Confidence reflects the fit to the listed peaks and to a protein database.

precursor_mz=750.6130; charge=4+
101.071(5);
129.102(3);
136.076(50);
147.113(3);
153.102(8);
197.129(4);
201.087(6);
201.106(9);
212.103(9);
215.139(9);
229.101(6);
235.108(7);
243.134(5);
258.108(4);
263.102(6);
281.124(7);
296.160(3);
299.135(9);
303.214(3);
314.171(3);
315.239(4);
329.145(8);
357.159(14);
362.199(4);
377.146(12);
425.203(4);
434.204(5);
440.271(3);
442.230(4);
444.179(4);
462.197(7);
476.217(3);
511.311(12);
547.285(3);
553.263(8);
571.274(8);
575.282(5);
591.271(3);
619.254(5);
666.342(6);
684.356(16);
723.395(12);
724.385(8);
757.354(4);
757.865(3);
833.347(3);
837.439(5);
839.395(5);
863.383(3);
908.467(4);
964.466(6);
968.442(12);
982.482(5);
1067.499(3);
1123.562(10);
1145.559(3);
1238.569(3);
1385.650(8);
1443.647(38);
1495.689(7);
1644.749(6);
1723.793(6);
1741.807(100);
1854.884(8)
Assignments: 147.113 y1 +K | 303.214 y2 +R | 440.271 y3 +H | 511.311 y4 +A | 723.395 y6 +PD | 362.199 y6(2+) | 837.439 y7 +N | 908.467 y8 +A | 1123.562 y10 +NT | 1238.569 y11 +D | 1385.650 y12 +F | 757.354 y13(2+) +Q | 1644.749 y14 +M | 1741.807 y15 +P | 1854.884 y16 +I | 243.134 b2 +EL | 314.171 b3 +A | 571.274 b5 +EQ | 684.356 b6 +I | 982.482 b9 +PNS | 1145.559 b10 +Y | 129.102 y1-18 | 1495.689 y13-18 | 1723.793 y15-18 | 296.160 b3-18 | 425.203 b4-18 | 553.263 b5-18 | 666.342 b6-18 | 964.466 b9-18 | 215.139 a2 | 201.087 internal AE | 201.106 internal PM-28 | 212.103 internal PN | 229.101 internal PM | 235.108 internal FD-28 | 258.108 internal EQ | 263.102 internal FD | 281.124 internal PNS-18 | 299.135 internal PNS | 329.145 internal AEQ | 357.159 internal PMQ | 377.146 internal FDN | 442.230 internal LAEQ | 462.197 internal PNSY | 575.282 internal PNSYI | 619.254 internal PMQFD | 101.071 Q immonium | 136.076 Y immonium
Proposed peptides: {"ELAEQIPNSYIPMQFDNTANPDAHRK": 0.99}
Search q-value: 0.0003
Measured neutral mass: 2998.423 Da

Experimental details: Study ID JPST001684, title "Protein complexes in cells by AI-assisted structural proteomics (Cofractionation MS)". Sample source (organism): Bacillus subtilis subsp. subtilis str. 168. The sample: strain: 168. Digest: trypsin. Instrument for these spectra: Q Exactive.